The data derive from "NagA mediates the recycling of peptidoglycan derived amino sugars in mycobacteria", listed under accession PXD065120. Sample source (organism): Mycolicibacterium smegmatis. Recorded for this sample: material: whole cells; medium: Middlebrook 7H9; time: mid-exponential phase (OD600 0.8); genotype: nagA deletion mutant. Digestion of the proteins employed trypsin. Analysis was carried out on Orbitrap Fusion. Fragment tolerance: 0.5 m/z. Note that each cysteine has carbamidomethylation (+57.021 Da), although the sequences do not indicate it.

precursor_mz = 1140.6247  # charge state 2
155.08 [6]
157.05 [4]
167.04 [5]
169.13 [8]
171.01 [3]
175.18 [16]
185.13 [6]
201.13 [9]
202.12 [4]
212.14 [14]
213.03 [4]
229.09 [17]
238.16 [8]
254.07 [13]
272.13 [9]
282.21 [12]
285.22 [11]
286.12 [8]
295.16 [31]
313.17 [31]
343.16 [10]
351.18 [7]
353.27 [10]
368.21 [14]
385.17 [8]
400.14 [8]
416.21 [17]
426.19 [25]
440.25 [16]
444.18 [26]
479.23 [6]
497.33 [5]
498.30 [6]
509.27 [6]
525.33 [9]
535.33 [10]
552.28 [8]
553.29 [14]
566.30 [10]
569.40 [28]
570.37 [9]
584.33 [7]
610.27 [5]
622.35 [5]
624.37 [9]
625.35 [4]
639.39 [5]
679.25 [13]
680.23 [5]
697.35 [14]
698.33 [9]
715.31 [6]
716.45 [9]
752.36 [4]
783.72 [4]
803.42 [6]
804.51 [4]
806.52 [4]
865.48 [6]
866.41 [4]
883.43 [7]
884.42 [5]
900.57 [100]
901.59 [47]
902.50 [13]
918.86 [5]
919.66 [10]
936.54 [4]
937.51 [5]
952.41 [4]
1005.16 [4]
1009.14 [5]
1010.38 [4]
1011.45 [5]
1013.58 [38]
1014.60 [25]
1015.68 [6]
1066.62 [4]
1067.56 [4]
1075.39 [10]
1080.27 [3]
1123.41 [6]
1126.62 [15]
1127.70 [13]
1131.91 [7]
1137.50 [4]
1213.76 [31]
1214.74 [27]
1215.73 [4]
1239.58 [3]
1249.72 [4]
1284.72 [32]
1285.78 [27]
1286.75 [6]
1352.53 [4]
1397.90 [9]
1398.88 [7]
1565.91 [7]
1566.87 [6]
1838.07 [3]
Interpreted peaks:
mz,ion
175.18,y1
569.40,y5
716.45,y6
803.42,y7
900.57,y8
1013.58,y9
1126.62,y10
1213.76,y11
1284.72,y12
1397.90,y13
1565.91,y15
1075.39,y22^2+
229.09,b2
286.12,b3
343.16,b4
444.18,b5
715.31,b8
883.43,b10
157.05,y1-H2O
552.28,y5-NH3
426.19,b5-H2O
610.27,b7-H2O
697.35,b8-H2O
865.48,b10-H2O
1137.50,b13-NH3
1249.72,b14-H2O
201.13,a2
416.21,a5
570.37,y5 M+1
804.51,y7 M+1
884.42,b10 M+1
901.59,y8 M+1
1014.60,y9 M+1
1127.70,y10 M+1
1214.74,y11 M+1
1285.78,y12 M+1
1398.88,y13 M+1
1566.87,y15 M+1
Top hit: MPGGTPSSPALASILPSFPALLR 0.99
Bond coverage: 16 of 22; Protein match: 3-hydroxyacyl-CoA dehydrogenase (MSMEG_5720, A0R465); Location: 228-250; Species: Mycolicibacterium smegmatis; Measured neutral mass: 2279.235 Da; Order not fixed by the main ion series: P6-S8, P9-A10, P19-L22